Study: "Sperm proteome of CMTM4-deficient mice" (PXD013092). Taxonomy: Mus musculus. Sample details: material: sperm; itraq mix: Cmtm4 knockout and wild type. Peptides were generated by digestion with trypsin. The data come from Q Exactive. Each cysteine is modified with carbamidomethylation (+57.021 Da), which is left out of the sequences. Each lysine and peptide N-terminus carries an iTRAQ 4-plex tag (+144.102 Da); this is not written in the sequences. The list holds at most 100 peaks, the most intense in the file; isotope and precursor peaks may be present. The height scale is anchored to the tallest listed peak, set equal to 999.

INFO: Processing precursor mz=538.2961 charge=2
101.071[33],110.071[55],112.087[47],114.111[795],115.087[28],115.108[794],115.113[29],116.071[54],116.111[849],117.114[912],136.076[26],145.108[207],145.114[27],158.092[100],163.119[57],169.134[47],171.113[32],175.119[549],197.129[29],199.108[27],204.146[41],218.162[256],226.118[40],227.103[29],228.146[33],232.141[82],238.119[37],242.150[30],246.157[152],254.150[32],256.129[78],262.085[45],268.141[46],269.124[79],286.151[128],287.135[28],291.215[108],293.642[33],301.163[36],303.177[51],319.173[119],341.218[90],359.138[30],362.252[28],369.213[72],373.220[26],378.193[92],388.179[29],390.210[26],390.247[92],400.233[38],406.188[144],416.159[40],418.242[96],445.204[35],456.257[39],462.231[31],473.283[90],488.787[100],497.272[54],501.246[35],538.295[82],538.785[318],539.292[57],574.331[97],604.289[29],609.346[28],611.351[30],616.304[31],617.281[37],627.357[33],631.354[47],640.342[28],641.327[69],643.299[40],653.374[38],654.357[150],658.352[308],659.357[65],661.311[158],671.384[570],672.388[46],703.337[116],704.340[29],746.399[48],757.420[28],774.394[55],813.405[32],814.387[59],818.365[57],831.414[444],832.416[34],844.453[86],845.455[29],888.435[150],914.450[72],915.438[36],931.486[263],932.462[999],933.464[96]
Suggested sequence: SSVPVGTER
Confidence in the match: 0.99
Mods: only the fixed ones
Precursor error: -1.4 ppm
Backbone bonds with an ion: 6 of 8
Ions assigned: 175.119 [y1], 462.231 [y4], 658.352 [y6], 757.420 [y7], 844.453 [y8], 232.141 [b1], 319.173 [b2], 418.242 [b3], 671.384 [b6], 158.092 [y1-NH3], 286.151 [y2-H2O], 287.135 [y2-NH3], 388.179 [y3-NH3], 445.204 [y4-NH3], 640.342 [y6-H2O], 641.327 [y6-NH3], 301.163 [b2-H2O], 400.233 [b3-H2O], 653.374 [b6-H2O], 204.146 [a1], 390.247 [a3], 538.295 [p²⁺], 254.150 [internal PVG], 112.087 [imm R-NH3], 145.108 [cleaved tag], 114.111 [tag reporter], 115.108 [tag reporter], 115.113 [tag reporter], 116.111 [tag reporter], 117.114 [tag reporter], 659.357 [y6 iso1], 672.388 [b6 iso1], 845.455 [y8 iso1]